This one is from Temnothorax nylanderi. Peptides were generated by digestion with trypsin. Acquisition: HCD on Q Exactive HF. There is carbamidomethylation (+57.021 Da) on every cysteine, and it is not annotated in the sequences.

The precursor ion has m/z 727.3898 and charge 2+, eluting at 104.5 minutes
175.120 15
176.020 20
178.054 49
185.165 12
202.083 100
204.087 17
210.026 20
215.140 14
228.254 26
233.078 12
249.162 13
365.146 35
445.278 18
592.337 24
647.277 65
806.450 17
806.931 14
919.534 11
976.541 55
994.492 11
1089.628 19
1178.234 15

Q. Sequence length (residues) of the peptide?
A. Peptide length = 13 residues.

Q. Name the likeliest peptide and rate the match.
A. SNYLGLDVFGQLK (confidence 0.99)

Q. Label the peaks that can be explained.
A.
202.083 b2
365.146 b3
445.278 y4
592.337 y5
806.450 y7
919.534 y8
976.541 y9
1089.628 y10

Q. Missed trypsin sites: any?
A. No, none.

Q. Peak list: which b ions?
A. b2 and b3.